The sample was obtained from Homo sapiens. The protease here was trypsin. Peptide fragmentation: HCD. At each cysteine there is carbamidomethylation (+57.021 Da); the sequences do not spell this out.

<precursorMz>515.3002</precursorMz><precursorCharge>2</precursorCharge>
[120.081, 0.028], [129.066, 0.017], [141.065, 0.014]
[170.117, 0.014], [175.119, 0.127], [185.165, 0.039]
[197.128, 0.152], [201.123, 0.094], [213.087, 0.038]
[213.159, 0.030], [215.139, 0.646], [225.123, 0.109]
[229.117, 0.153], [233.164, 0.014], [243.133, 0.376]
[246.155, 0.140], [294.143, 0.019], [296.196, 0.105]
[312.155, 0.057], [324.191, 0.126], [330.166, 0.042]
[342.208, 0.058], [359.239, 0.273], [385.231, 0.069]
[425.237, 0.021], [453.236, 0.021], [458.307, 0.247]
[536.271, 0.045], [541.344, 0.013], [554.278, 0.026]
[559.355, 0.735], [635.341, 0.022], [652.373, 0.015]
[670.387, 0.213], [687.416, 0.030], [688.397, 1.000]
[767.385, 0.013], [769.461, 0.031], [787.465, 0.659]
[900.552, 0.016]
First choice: ELVQ[Deamidated]TVLAR
Confidence: high
Modifications: deamidation on Q4
Calculated monoisotopic mass: 1028.5866 Da
Precursor error: -0.7 ppm
Source protein: AP-1 complex subunit sigma-2 (AP1S2, P56377)
Protein's organism: Homo sapiens
Neutral mass: 1028.586 Da
Ion assignments: y1 = 175.12, int LV-CO = 185.17, int TV = 201.12, int LV = 213.16, a2 = 215.14, b2-H2O = 225.12, int VQ[Deamidated] = 229.12, b2 = 243.13, y2 = 246.16, int VQ[Deamidated]T-H2O = 312.16, b3-H2O = 324.19, int VQ[Deamidated]T = 330.17, y3 = 359.24, y7-H2O++ = 385.23, b4-H2O = 453.24, y4 = 458.31, y5-H2O = 541.34, b5-H2O = 554.28, y5 = 559.36, y6-H2O = 670.39, y6 = 688.40, y7-H2O = 769.46, y7 = 787.47, y8 = 900.55